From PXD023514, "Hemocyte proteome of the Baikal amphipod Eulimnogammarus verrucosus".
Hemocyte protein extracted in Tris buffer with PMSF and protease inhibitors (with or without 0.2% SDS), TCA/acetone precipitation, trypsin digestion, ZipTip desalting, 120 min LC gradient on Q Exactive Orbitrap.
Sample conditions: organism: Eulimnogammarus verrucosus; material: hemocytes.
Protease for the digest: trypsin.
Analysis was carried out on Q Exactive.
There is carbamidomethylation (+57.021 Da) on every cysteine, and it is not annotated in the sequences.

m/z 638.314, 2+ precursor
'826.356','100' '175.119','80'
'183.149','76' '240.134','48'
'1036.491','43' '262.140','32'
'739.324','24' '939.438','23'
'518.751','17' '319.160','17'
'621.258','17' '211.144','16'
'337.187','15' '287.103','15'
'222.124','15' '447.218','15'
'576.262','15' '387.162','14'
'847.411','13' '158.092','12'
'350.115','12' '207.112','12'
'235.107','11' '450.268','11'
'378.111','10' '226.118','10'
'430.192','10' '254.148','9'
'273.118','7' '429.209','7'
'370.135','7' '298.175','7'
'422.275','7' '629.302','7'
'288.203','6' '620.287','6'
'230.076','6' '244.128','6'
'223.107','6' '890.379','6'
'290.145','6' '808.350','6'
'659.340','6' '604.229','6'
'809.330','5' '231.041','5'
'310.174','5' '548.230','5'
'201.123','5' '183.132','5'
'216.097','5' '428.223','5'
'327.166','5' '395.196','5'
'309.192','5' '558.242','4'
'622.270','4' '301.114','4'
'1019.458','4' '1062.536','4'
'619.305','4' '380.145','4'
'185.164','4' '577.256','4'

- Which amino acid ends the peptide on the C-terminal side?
  Residue: lysine (K).

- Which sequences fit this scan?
  (-17.03)-QKPISYEQGDK (confidence 99%)

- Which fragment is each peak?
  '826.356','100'[y7] '175.119','80'[?]
'183.149','76'[internal PI-CO] '240.134','48'[b2]
'1036.491','43'[y9] '262.140','32'[y2]
'739.324','24'[y6] '939.438','23'[y8]
'518.751','17'[y9++] '319.160','17'[y3]
'621.258','17'[?] '211.144','16'[internal PI]
'337.187','15'[b3] '287.103','15'[?]
'222.124','15'[b2-H2O] '447.218','15'[y4]
'576.262','15'[y5] '387.162','14'[?]
'847.411','13'[?] '158.092','12'[?]
'350.115','12'[?] '207.112','12'[?]
'235.107','11'[?] '450.268','11'[b4]
'378.111','10'[?] '226.118','10'[?]
'430.192','10'[y4-NH3] '254.148','9'[?]
'273.118','7'[?] '429.209','7'[y4-H2O]
'370.135','7'[?] '298.175','7'[internal PIS]
'422.275','7'[a4] '629.302','7'[precursor-H2O++]
'288.203','6'[?] '620.287','6'[?]
'230.076','6'[?] '244.128','6'[y2-H2O]
'223.107','6'[b2-NH3] '890.379','6'[?]
'290.145','6'[?] '808.350','6'[y7-H2O]
'659.340','6'[?] '604.229','6'[?]
'809.330','5'[y7-NH3] '231.041','5'[?]
'310.174','5'[?] '548.230','5'[?]
'201.123','5'[internal IS] '183.132','5'[?]
'216.097','5'[?] '428.223','5'[?]
'327.166','5'[?] '395.196','5'[?]
'309.192','5'[a3] '558.242','4'[?]
'622.270','4'[?] '301.114','4'[internal QGD]
'1019.458','4'[y9-NH3] '1062.536','4'[?]
'619.305','4'[?] '380.145','4'[internal SYE]
'185.164','4'[?] '577.256','4'[?]

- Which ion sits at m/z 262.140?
  m/z 262.140 is y2: the last 2 residues (DK), charge 1+.